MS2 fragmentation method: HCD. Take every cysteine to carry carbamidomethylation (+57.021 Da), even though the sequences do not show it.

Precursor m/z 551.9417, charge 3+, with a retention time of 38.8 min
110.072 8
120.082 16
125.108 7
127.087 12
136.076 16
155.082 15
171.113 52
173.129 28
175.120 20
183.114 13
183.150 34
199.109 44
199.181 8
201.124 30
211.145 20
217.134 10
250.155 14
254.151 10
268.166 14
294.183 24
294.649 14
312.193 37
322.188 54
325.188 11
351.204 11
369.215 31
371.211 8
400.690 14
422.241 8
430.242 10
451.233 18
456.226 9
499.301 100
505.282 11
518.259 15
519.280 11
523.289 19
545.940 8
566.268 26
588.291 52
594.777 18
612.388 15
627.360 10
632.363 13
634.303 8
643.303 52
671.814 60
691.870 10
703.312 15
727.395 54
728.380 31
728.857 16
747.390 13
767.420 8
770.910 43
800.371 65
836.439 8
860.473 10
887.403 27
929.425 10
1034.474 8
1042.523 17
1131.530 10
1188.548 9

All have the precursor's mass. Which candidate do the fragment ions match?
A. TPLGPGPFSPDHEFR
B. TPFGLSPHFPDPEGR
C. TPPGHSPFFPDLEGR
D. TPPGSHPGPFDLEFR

TPLGPGPFSPDHEFR, option A. The b and y ion matches total 20 for A, 2 for B, 2 for C and 4 for D.

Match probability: 0.98
Identified fragments:
- 175.12: y(1) +R
- 322.19: y(2) +F
- 451.23: y(3) +E
- 588.29: y(4) +H
- 294.65: y(4)^2
- 703.31: y(5) +D
- 800.37: y(6) +P
- 400.69: y(6)^2
- 887.40: y(7) +S
- 1034.47: y(8) +F
- 1131.53: y(9) +P
- 566.27: y(9)^2
- 1188.55: y(10) +G
- 594.78: y(10)^2
- 643.30: y(11)^2 +P
- 671.81: y(12)^2 +G
- 518.26: y(14)^3 +PL
- 199.11: b(2) +TP
- 312.19: b(3) +L
- 369.22: b(4) +G
- 523.29: b(6) +PG
- 634.30: y(11)-18^2
- 294.18: b(3)-18
- 351.20: b(4)-18
- 505.28: b(6)-18
- 836.44: b(9)-18
- 171.11: a(2)
- 545.94: precursor-18^3
- 127.09: int GP-28
- 155.08: int GP
- 183.15: int PL-28
- 211.15: int PL
- 268.17: int PLG
- 325.19: int LGPG
- 422.24: int PLGPG
- 110.07: imm(H)
- 120.08: imm(F)